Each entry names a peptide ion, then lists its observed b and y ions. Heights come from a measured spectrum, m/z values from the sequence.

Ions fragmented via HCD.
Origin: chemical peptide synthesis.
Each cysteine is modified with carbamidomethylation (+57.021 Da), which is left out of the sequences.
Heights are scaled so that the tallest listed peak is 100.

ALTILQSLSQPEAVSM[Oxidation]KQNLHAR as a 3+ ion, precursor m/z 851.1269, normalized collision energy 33
picco 286.18: 100 = b3
picco 185.13: 57 = b2
picco 748.89: 53 = y13^2+
picco 399.26: 42 = b4
picco 1496.76: 34 = y13
picco 175.12: 30 = y1
picco 1100.56: 27 = y9
picco 956.49: 22 = y17^2+
picco 856.43: 22 = y15^2+
picco 383.21: 21 = y3
picco 1020.52: 18 = y18^2+
picco 738.40: 17 = y6
picco 246.16: 15 = y2
picco 610.34: 15 = y5
picco 1013.53: 14 = y8
picco 1077.06: 14 = y19^2+
picco 866.50: 13 = y7
picco 512.34: 12 = b5
picco 1270.67: 9 = y11
picco 1199.63: 8 = y10
picco 635.84: 8 = y11^2+
picco 912.97: 8 = y16^2+
picco 496.30: 8 = y4
picco 550.79: 6 = y9^2+
picco 812.91: 5 = y14^2+

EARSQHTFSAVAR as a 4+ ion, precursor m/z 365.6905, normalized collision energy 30
picco 246.16: 100 = y2
picco 345.22: 55 = y3
picco 175.12: 40 = y1
picco 405.70: 27 = b7^2+
picco 355.17: 15 = b6^2+
picco 416.26: 11 = y4
picco 522.75: 10 = b9^2+
picco 709.34: 9 = b6
picco 572.28: 9 = b5
picco 503.29: 5 = y5
picco 479.23: 5 = b8^2+
picco 173.12: 5 = y3^2+
picco 444.22: 2 = b4
picco 558.27: 2 = b10^2+
picco 357.19: 1 = b3

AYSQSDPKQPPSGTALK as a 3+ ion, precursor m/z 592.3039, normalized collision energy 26
picco 770.90: 100 = y15^2+
picco 562.33: 46 = y11^2+
picco 770.44: 32 = y8
picco 385.72: 24 = y8^2+
picco 235.11: 15 = b2
picco 663.36: 13 = y13^2+
picco 673.39: 10 = y7
picco 727.39: 9 = y14^2+
picco 852.43: 6 = y16^2+
picco 1005.46: 6 = b9
picco 1123.65: 4 = y11
picco 652.26: 4 = b6
picco 898.50: 3 = y9
picco 322.14: 3 = b3
picco 877.41: 2 = b8
picco 147.11: 2 = y1
picco 576.34: 2 = y6
picco 503.24: 2 = b9^2+
picco 619.84: 2 = y12^2+
picco 337.20: 2 = y7^2+
picco 513.80: 1 = y10^2+
picco 260.20: 1 = y2
picco 450.20: 1 = b4
picco 489.30: 1 = y5
picco 1325.71: 1 = y13
picco 551.76: 1 = b10^2+
picco 331.23: 1 = y3
picco 537.23: 1 = b5
picco 722.84: 1 = b14^2+
picco 1026.59: 1 = y10
picco 432.28: 1 = y4
picco 449.75: 1 = y9^2+
picco 643.80: 1 = b12^2+

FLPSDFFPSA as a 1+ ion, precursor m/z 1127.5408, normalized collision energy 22
picco 854.41: 100 = b7
picco 867.39: 59 = y8
picco 707.34: 16 = b6
picco 421.21: 14 = y4
picco 274.14: 8 = y3
picco 951.46: 4 = b8
picco 1038.49: 4 = b9
picco 560.27: 3 = b5
picco 568.28: 2 = y5
picco 683.30: 1 = y6
picco 980.47: 1 = y9
picco 261.16: 1 = b2

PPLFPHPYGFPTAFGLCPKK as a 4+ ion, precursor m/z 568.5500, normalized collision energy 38
picco 702.40: 100 = y6
picco 577.30: 99 = b10^2+
picco 372.26: 95 = y3
picco 503.76: 86 = b9^2+
picco 689.38: 54 = b6
picco 849.47: 48 = y7
picco 532.29: 46 = y4
picco 147.11: 30 = y1
picco 1153.58: 30 = b10
picco 920.50: 28 = y8
picco 455.27: 27 = b4
picco 345.19: 18 = b6^2+
picco 425.24: 15 = y7^2+
picco 275.21: 13 = y2
picco 676.35: 13 = b12^2+
picco 475.25: 11 = b8^2+
picco 552.32: 11 = b5
picco 1006.51: 11 = b9
picco 559.80: 9 = y10^2+
picco 1021.55: 8 = y9
picco 308.20: 6 = b3
picco 195.11: 6 = b2
picco 351.70: 6 = y6^2+
picco 1118.60: 6 = y10
picco 393.72: 5 = b7^2+
picco 949.49: 5 = b8
picco 266.65: 4 = y4^2+

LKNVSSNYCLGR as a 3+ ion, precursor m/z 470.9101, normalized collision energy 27
picco 505.26: 100 = y4
picco 345.22: 86 = y3
picco 668.32: 38 = y5
picco 232.14: 37 = y2
picco 743.40: 22 = b7
picco 334.66: 15 = y5^2+
picco 175.12: 14 = y1
picco 906.47: 11 = b8
picco 455.30: 11 = b4
picco 782.36: 8 = y6
picco 242.19: 8 = b2
picco 649.32: 6 = y11^2+
picco 253.13: 6 = y4^2+
picco 542.33: 6 = b5
picco 629.36: 5 = b6
picco 869.39: 5 = y7
picco 173.12: 4 = y3^2+
picco 956.43: 4 = y8
picco 356.23: 4 = b3
picco 372.21: 3 = b7^2+
picco 391.68: 3 = y6^2+
picco 271.67: 3 = b5^2+
picco 1066.50: 1 = b9
picco 1055.49: 1 = y9
picco 478.72: 1 = y8^2+
picco 435.20: 1 = y7^2+

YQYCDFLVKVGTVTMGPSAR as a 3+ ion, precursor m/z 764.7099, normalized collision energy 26
picco 1001.00: 100 = y18^2+
picco 292.13: 63 = b2
picco 919.47: 40 = y9
picco 919.47: 40 = y17^2+
picco 719.35: 27 = y7
picco 976.49: 26 = y10
picco 487.26: 20 = y5
picco 602.33: 16 = y12^2+
picco 618.30: 14 = y6
picco 839.45: 14 = y16^2+
picco 1075.56: 13 = y11
picco 781.94: 10 = y15^2+
picco 818.42: 9 = y8
picco 430.24: 8 = y4
picco 1203.65: 8 = y12
picco 455.19: 7 = b3
picco 1089.47: 7 = b8
picco 708.41: 6 = y14^2+
picco 651.86: 5 = y13^2+
picco 990.40: 4 = b7
picco 1065.03: 3 = y19^2+
picco 1302.72: 3 = y13
picco 877.32: 2 = b6
picco 658.82: 2 = b10^2+
picco 175.12: 2 = y1
picco 837.91: 2 = b14^2+
picco 730.25: 2 = b5
picco 687.33: 1 = b11^2+
picco 615.22: 1 = b4
picco 360.18: 1 = y7^2+
picco 609.29: 1 = b9^2+

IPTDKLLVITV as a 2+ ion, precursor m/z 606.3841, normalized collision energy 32
picco 219.13: 100 = y2
picco 880.55: 82 = b8
picco 781.48: 33 = b7
picco 668.40: 32 = b6
picco 993.63: 25 = b9
picco 555.31: 14 = b5
picco 118.09: 13 = y1
picco 211.14: 11 = b2
picco 440.78: 9 = b8^2+
picco 1001.62: 8 = y9
picco 332.22: 7 = y3
picco 549.84: 7 = y10^2+
picco 1098.68: 6 = y10
picco 391.24: 4 = b7^2+
picco 427.22: 4 = b4
picco 1094.68: 3 = b10

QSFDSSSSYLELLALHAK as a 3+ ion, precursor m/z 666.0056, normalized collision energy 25
picco 817.43: 100 = y15^2+
picco 759.91: 87 = y14^2+
picco 539.33: 53 = y5
picco 652.41: 48 = y6
picco 716.40: 46 = y13^2+
picco 894.54: 44 = y8
picco 890.96: 42 = y16^2+
picco 765.50: 25 = y7
picco 1007.62: 24 = y9
picco 216.10: 23 = b2
picco 934.48: 22 = y17^2+
picco 672.88: 19 = y12^2+
picco 468.29: 19 = y4
picco 218.15: 12 = y2
picco 355.21: 11 = y3
picco 629.36: 9 = y11^2+
picco 1231.51: 7 = b11
picco 147.11: 6 = y1